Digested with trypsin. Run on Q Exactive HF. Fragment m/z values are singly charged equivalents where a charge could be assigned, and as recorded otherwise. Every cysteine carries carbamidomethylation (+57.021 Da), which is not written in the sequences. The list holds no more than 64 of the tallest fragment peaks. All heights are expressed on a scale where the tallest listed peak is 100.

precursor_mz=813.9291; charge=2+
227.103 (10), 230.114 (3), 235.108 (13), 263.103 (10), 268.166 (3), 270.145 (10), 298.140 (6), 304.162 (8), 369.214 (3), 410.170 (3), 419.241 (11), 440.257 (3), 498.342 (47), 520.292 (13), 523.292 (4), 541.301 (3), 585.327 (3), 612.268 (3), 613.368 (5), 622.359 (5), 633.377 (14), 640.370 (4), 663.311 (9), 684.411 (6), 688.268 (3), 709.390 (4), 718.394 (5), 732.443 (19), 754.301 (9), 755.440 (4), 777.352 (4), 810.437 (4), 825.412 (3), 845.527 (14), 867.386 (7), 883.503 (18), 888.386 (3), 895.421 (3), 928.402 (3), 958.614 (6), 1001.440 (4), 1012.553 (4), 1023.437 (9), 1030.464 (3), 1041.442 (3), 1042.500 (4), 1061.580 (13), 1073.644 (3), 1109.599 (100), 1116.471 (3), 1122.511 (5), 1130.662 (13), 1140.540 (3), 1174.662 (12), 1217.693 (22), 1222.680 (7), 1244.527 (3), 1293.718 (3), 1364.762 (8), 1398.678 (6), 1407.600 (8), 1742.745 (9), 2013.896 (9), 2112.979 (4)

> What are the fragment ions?
235.11 [a2]; 263.10 [b2]; 410.17 [b3]; 419.24 [y3]; 520.29 [y4]; 633.38 [y5]; 732.44 [y6]; 845.53 [y7]; 895.42 [b8]; 958.61 [y8]; 1073.64 [y9]; 1130.66 [y10]; 1217.69 [y11]; 1364.76 [y12]

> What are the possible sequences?
DFFSGDLLVLTPFR - 0.99

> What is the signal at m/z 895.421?
Assignment for m/z 895.421: b8, i.e. the first 8 residues (DFFSGDLL), charge 1+.

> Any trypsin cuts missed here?
The peptide contains none.

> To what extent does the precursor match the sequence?
Error -1.0 ppm vs. calculated m/z 813.9299.

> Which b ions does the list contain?
b2, b3 and b8.